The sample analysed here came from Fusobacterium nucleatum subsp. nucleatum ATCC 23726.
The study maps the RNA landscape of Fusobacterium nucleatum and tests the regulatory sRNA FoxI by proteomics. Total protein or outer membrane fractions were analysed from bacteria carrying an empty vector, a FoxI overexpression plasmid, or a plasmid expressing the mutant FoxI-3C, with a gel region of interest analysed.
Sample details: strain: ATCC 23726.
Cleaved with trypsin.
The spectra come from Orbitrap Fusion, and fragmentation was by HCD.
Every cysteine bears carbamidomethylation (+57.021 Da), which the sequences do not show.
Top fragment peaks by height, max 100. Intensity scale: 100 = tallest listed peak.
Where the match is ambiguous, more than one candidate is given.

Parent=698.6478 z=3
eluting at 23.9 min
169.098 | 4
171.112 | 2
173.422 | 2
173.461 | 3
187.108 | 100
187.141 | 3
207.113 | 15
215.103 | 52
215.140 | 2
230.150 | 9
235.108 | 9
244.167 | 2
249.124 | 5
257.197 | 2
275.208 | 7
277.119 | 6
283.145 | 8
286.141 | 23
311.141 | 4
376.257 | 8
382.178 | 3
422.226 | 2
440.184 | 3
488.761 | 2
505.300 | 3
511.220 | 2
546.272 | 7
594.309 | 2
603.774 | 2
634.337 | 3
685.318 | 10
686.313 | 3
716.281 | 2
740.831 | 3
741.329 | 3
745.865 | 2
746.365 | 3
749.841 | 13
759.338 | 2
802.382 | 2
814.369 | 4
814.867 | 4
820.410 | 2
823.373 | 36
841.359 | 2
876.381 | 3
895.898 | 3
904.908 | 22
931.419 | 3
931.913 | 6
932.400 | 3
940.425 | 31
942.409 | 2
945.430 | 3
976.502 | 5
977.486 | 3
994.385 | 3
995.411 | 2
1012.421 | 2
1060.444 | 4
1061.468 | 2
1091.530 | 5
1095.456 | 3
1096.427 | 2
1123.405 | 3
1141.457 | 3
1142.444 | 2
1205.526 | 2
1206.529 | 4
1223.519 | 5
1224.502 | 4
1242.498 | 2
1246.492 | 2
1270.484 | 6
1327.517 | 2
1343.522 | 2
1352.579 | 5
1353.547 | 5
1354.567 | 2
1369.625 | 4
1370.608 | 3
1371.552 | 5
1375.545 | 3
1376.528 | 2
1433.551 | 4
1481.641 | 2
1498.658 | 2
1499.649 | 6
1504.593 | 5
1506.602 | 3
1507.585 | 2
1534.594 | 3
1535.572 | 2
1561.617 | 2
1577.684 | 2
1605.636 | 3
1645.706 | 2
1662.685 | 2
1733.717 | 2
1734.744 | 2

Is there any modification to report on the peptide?
No, none.

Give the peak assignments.
275.21 (y2 +KK), 376.26 (y3 +T), 505.30 (y4 +E), 634.34 (y5 +E), 820.41 (y7 +GE), 976.50 (y8 +R), 488.76 (y8 2+), 1091.53 (y9 +D), 546.27 (y9 2+), 603.77 (y10 2+ +D), 1369.63 (y11 +Y), 685.32 (y11 2+), 1498.66 (y12 +E), 749.84 (y12 2+), 823.37 (y13 2+ +F), 904.91 (y14 2+ +Y), 940.43 (y15 2+ +A), 215.10 (b2 +DV), 286.14 (b3 +A), 257.20 (y2-H2O), 746.37 (y6-NH3), 802.38 (y7-H2O), 1352.58 (y11-NH3), 1481.64 (y12-NH3), 740.83 (y12-H2O 2+), 741.33 (y12-NH3 2+), 814.37 (y13-H2O 2+), 814.87 (y13-NH3 2+), 895.90 (y14-H2O 2+), 931.42 (y15-H2O 2+), 931.91 (y15-NH3 2+), 187.11 (a2), 171.11 (internal-VA), 207.11 (internal-AY-CO), 230.15 (internal-TK), 235.11 (internal-AY), 249.12 (internal-FE-CO), 277.12 (internal-FE), 283.15 (internal-YF-CO), 311.14 (internal-YF), 382.18 (internal-AYF), 440.18 (internal-YFE), 511.22 (internal-AYFE)

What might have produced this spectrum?
DVAYFEYDDRGEEETKK 0.99

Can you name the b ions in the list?
b2 and b3.

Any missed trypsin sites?
Uncut after R10 and K16; total 2.

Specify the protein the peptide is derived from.
Aminotransferase (HMPREF0397_0747, D5RC12), residues 221 to 237.

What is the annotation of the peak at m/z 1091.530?
The m/z 1091.530 peak is y9, meaning the last 9 residues (DRGEEETKK), charge 1+.